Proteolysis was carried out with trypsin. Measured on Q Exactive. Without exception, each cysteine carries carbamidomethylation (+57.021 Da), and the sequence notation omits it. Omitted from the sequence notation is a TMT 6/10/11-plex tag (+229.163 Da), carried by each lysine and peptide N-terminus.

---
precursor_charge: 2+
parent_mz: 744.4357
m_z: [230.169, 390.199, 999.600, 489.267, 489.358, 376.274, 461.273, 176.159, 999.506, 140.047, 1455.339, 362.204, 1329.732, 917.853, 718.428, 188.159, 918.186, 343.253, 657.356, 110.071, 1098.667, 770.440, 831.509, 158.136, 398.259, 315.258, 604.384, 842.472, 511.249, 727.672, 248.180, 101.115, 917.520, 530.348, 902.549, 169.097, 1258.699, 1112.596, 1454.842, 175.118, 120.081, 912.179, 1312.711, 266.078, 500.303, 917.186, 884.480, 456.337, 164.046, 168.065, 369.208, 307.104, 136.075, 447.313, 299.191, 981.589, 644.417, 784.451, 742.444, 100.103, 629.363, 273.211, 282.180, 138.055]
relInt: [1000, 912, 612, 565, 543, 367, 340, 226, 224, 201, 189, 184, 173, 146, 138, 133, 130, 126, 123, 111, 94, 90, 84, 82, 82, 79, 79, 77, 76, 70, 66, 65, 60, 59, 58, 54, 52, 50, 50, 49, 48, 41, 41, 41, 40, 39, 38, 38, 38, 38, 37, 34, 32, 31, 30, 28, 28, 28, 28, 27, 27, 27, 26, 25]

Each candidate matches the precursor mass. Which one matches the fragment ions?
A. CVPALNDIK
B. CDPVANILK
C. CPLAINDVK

Candidate A. Count the b and y ions that match: 16 for A, 6 for B and 5 for C.

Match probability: 99%
Assigned peaks: internal-PA (169.097), tag ion (230.169), internal-PAL (282.180), a1 (362.204), y1 (376.274), b1 (390.199), a2 (461.273), b2 (489.267), y2 (489.358), y7 2+ (500.303), internal-PALND (511.249), y3 (604.384), a4 (629.363), b4 (657.356), y4 (718.428), a5 (742.444), b5 (770.440), y5 (831.509), b6 (884.480), y6 (902.549), y7-H2O (981.589), b7 (999.506), y7 (999.600), y8 (1098.667), b8 (1112.596)